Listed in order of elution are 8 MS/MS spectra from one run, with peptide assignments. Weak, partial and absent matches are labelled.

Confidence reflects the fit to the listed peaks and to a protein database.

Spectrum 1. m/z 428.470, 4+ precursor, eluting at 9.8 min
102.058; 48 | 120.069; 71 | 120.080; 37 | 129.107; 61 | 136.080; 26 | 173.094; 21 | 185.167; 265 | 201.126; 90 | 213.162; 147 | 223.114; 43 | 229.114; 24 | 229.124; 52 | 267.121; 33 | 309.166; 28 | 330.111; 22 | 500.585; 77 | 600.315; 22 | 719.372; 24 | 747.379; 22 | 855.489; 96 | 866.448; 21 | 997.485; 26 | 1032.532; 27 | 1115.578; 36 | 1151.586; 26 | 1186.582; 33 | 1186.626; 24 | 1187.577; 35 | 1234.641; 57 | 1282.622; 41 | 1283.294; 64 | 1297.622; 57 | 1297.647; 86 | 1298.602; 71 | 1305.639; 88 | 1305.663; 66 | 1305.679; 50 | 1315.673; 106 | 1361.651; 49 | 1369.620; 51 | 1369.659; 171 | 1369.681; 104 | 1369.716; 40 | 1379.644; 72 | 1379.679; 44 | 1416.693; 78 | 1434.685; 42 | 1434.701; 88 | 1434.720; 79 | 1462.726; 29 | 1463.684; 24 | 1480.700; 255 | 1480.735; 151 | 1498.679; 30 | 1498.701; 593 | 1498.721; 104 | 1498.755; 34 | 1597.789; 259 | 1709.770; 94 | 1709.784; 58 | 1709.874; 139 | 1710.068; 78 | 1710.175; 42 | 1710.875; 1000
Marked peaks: imm. F 120.080; a(2) 185.167; b(2) 213.162; y(7) 719.372; y(8) 866.448; y(10) 1151.586; y(11) 1298.602; y(12)-CH4SO 1305.663; y(12) 1369.659; y(13)-CH4SO 1434.701; b(13) 1463.684; y(13)-H2O 1480.700; y(13) 1498.701; y(14) 1597.789
Top candidate: IVEAM(ox)ERFGSRNGKT - 95%
Order taken from the database: E6-R7, G9-G13, K14-T15

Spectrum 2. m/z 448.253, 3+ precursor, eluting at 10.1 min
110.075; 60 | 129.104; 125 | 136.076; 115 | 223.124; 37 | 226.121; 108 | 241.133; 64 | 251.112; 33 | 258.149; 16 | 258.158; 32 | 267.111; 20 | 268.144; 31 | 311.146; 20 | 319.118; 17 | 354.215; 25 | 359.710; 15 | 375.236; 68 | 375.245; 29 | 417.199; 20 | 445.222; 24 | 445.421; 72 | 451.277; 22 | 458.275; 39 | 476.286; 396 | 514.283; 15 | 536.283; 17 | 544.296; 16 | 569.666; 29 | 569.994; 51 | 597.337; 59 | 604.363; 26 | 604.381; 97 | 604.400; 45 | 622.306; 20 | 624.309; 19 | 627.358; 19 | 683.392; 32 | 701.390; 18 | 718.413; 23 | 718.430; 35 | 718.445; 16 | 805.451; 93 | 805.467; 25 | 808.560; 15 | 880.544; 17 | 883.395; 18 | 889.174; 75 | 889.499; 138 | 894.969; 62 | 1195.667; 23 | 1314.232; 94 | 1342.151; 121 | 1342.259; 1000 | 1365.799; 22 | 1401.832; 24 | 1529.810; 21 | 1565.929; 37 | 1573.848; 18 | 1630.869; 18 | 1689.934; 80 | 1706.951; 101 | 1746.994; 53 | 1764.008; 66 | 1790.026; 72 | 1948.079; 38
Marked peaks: imm. Y 136.076; b(6) 2+ 359.710; b(4)-H2O 458.275; b(4) 476.286; b(5) 604.381; b(6)-NH3 701.390; b(6) 718.430; b(7) 805.451
Top candidate: KYLAKNSASLFT - 35%; else KYLAKNSATLFS - 25%; else something else - 40%
More than one peptide fits the precursor and some of the fragments.

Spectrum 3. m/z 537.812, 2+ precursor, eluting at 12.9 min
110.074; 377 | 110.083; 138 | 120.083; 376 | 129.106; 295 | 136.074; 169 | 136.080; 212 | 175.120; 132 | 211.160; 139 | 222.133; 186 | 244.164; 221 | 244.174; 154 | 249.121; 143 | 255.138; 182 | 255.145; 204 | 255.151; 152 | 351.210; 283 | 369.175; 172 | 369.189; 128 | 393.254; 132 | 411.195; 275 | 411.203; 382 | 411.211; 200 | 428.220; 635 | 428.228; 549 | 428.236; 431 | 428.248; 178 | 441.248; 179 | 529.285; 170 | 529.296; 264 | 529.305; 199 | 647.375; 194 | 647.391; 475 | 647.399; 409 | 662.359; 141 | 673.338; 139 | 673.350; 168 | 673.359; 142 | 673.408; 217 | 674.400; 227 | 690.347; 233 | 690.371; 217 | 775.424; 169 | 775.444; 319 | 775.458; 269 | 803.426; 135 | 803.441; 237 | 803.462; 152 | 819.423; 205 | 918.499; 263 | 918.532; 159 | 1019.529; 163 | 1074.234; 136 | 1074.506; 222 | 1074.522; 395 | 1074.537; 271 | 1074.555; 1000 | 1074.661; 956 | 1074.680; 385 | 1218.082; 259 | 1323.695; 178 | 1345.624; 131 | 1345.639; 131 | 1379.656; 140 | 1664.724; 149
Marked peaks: imm. Y 136.074; y(1) 175.120; y(2)-NH3 255.145; b(4)-NH3 411.195; b(4) 428.228; precursor-NH3 2+ 529.296; y(5) 647.391; a(6) 662.359; b(6)-NH3 673.338; b(6) 690.347; a(7) 775.444; b(7) 803.441; y(7) 819.423; y(8) 918.499
Top candidate: RVGDVYIPR - 90%
Order taken from the database: G3-D4, V5-Y6

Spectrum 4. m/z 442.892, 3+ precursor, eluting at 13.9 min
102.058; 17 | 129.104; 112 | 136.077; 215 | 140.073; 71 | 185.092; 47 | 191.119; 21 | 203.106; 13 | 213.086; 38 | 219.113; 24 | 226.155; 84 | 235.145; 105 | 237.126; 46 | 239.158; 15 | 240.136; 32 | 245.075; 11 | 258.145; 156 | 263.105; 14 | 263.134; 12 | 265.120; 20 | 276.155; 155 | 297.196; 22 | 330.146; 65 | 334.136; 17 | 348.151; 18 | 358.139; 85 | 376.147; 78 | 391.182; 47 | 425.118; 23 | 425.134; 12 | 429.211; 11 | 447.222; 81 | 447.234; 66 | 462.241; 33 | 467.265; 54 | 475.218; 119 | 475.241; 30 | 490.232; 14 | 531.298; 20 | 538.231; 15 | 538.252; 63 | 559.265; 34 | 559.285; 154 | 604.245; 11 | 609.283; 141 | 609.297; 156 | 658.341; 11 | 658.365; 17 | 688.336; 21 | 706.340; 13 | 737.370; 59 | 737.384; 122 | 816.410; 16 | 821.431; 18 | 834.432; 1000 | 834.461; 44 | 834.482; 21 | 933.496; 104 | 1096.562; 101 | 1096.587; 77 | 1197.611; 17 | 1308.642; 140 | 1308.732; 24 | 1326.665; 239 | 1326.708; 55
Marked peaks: imm. Y 136.077; internal AF-CO 191.119; a(2) 203.106; b(2)-H2O 213.086; internal AF 219.113; internal PK 226.155; internal DE 245.075; y(2)-H2O 258.145; y(2) 276.155; internal AFD 334.136; b(3)-H2O 376.147; y(3) 391.182; b(4)-H2O 475.218; y(4) 538.252; internal PKAFD 559.285; y(5) 609.283; y(6) 737.384; y(7)-H2O 816.410; y(7) 834.432; y(8) 933.496; y(9) 1096.562; y(10) 1197.611
Top candidate: ETYVPKAFDEK - 99%
Order taken from the database: E10-K11

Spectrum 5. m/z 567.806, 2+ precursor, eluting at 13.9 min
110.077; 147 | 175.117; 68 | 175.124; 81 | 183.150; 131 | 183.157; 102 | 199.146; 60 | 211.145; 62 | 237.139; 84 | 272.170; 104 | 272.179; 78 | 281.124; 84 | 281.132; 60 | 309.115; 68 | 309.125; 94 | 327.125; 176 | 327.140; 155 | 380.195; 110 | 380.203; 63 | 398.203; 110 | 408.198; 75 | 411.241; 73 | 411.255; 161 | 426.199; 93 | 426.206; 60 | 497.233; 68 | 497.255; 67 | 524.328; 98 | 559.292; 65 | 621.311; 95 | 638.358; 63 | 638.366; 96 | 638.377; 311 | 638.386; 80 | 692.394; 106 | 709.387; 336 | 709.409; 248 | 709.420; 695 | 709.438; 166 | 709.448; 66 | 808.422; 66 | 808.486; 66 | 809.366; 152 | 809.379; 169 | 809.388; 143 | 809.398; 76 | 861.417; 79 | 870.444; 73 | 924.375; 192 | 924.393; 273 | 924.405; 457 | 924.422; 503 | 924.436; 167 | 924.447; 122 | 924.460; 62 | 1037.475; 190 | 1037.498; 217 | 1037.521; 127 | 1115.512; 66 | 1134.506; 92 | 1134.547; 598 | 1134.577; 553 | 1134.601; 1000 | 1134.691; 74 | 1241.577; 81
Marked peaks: y(1) 175.117; b(3)-H2O 309.115; b(3) 327.125; a(4) 398.203; y(3) 411.241; b(4) 426.199; b(5) 497.233; y(4) 524.328; precursor-NH3 2+ 559.292; y(5) 638.377; y(6)-NH3 692.394; y(6) 709.409; y(7) 808.486; b(8) 861.417; precursor 1134.601
Top candidate: (pyro)-QNTVANLHVR - 90%
Order taken from the database: Q1-T3

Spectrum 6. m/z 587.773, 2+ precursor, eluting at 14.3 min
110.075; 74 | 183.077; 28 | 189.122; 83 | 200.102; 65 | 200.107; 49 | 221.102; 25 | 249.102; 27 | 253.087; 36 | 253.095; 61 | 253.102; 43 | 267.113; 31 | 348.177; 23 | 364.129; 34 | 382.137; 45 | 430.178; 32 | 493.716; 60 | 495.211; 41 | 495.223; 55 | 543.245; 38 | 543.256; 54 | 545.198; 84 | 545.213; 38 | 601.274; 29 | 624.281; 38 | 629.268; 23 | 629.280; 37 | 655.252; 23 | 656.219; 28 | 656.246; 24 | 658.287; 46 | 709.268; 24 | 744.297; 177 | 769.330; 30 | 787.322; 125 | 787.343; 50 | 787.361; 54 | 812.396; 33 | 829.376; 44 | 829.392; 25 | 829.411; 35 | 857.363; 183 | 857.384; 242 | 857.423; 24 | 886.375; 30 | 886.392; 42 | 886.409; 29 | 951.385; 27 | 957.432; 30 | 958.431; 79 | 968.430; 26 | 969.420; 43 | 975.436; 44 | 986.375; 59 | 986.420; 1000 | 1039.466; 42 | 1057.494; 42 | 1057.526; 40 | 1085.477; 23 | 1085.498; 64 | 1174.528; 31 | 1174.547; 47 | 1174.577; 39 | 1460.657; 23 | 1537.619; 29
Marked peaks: b(2)-NH3 183.077; y(2) 189.122; b(2) 200.102; internal HD 253.095; internal EHD 382.137; b(8) 2+ 493.716; internal EHDL 495.223; b(9) 2+ 543.245; internal YEHD 545.198; a(5) 601.274; b(5) 629.268; b(6) 744.297; b(7) 857.384; y(8)-H2O 957.432; a(8) 958.431; b(8)-H2O 968.430; y(8) 975.436; b(8) 986.420; a(9) 1057.494; b(9) 1085.498
Top candidate: AQYEHDLEVA - 95%
Order taken from the database: A1-Q2, Y3-H5

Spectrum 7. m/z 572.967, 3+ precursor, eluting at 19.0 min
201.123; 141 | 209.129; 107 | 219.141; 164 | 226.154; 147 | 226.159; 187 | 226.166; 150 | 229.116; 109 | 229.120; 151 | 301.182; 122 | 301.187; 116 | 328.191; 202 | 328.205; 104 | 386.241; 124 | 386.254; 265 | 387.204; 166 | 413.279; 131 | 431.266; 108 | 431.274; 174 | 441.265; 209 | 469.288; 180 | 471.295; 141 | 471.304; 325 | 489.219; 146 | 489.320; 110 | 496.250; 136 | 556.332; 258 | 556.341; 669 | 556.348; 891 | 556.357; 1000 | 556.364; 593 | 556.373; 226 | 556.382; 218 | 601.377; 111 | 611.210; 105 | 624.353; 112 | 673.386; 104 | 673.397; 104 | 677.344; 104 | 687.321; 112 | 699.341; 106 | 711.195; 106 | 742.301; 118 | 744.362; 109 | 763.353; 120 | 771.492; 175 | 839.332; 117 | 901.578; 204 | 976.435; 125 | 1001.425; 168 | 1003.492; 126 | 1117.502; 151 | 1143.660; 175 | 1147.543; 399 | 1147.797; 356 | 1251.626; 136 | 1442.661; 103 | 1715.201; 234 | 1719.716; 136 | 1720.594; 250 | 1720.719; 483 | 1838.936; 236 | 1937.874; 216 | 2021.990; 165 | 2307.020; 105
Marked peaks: nothing assigned
Top candidate: no peptide assigned

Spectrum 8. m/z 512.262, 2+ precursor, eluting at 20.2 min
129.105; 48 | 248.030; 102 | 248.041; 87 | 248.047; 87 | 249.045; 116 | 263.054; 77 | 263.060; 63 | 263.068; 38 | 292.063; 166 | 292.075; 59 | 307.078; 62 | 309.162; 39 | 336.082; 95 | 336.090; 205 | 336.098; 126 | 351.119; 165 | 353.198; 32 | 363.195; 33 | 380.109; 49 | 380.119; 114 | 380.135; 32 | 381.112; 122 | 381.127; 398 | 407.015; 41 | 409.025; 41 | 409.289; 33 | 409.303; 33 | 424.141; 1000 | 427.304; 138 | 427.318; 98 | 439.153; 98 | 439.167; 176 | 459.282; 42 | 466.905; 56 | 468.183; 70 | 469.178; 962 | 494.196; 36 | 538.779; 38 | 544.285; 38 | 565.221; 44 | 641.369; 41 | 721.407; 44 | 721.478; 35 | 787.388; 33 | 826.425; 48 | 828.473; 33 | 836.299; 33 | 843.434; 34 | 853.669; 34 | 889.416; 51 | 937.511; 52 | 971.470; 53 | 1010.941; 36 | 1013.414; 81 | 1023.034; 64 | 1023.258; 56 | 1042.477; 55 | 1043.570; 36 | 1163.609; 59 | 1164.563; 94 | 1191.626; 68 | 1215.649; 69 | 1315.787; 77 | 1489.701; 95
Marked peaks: nothing assigned
Top candidate: none found

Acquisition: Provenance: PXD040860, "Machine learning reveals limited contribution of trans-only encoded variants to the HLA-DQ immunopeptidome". Sampled organism(s): Homo sapiens. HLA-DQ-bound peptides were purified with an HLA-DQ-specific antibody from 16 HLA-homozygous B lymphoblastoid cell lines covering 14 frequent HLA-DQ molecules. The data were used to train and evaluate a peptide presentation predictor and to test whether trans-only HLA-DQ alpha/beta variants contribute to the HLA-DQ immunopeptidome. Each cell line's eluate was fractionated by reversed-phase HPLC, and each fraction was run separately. HLA-DQ affinity purification with SPVL3 antibody from cell pellets, acid elution, offline C18 RP-HPLC fractionation at pH 2 (2-min fractions), with iRT peptides added; nanoLC C18 gradient, TripleTOF 5600, positive mode IDA with CID. Sample conditions: run type: fraction series; strain: IHW09100; material: HLA-homozygous B lymphoblastoid cells; medium: RPMI with 15% fetal bovine serum and sodium pyruvate; extract: HLA-DQ-bound peptides (SPVL3 antibody affinity eluate); fraction: RP-HPLC fraction 18. No protease was added before measurement. MS/MS acquired on TripleTOF 5600.